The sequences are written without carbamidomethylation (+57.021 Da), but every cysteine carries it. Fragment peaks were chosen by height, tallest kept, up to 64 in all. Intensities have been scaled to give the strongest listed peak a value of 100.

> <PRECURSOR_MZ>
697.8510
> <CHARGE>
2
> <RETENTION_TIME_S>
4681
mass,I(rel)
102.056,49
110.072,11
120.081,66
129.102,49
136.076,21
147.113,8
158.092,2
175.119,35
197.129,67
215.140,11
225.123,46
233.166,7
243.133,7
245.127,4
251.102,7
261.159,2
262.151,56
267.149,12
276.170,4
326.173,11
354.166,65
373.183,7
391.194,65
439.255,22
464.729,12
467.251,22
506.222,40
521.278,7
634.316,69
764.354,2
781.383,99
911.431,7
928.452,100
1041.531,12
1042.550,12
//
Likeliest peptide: [Gln->pyro-Glu]-QLEIFFKDESR
Conf.: 0.99
Close rivals: none close
Molecular formula: C64H95N15O20 | Calculated mass: 1393.6878 Da | Precursor error: -0.2 ppm | Explained intensity: 87% | Cleavages seen: 9 of 10 | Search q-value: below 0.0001 | Observed mass: 1393.687 Da
Peaks accounted for:
928.452,y7
781.383,y6
634.316,y5
197.129,a2
120.081,F immonium
391.194,y3
354.166,b3
262.151,y2
102.056,E immonium
225.123,b2
506.222,y4
175.119,y1
439.255,a4
467.251,b4
1041.531,y8
464.729,y7++
215.140,int(LE-CO)
326.173,a3
233.166,int(IF-CO)
911.431,y7-NH3
243.133,int(LE)
373.183,y3-H2O
276.170,int(FK)
245.127,y2-NH3
764.354,y6-NH3
261.159,int(IF)
158.092,y1-NH3

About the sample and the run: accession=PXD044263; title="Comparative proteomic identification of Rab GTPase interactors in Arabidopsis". The biological material was derived from Arabidopsis thaliana. Digestion was done with trypsin. Data were collected on Q Exactive.